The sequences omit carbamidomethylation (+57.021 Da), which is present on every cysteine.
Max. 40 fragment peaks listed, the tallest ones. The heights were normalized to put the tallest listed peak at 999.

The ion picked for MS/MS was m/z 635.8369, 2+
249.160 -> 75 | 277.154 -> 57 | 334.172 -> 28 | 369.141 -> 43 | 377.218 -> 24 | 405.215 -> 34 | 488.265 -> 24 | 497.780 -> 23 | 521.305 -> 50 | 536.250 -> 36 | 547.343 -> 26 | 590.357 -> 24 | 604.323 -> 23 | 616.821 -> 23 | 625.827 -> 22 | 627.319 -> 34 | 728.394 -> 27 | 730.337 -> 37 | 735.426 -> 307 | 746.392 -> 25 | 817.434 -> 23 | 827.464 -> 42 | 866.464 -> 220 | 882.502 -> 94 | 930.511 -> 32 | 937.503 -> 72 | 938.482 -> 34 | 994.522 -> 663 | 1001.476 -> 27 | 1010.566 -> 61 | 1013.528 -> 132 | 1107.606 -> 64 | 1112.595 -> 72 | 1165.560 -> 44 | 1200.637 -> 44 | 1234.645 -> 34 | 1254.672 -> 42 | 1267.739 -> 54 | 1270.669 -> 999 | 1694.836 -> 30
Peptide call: YLGAMTSLTVSK
Posterior probability: 0.99
Precursor error: -3.6 ppm; Explained intensity: 71%; Backbone bonds with an ion: 6 of 11; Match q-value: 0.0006; Species: Mus musculus; Precursor neutral mass: 1269.659 Da; Order not fixed by the main ion series: T6-S7, L8-K12
What each peak is: 249.160: a(2), 277.154: b(2), 334.172: b(3), 377.218: a(4), 405.215: b(4), 536.250: b(5), 547.343: y(5), 627.319: parent-17^2, 735.426: y(7), 866.464: y(8), 937.503: y(9), 994.522: y(10), 1107.606: y(11), 1270.669: parent

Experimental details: This sample is of Mus musculus origin. Digestion of the proteins employed trypsin. The mass spectrometer was timsTOF Pro. Multiply charged fragments may be listed at their singly charged m/z, since the data were charge-deconvoluted.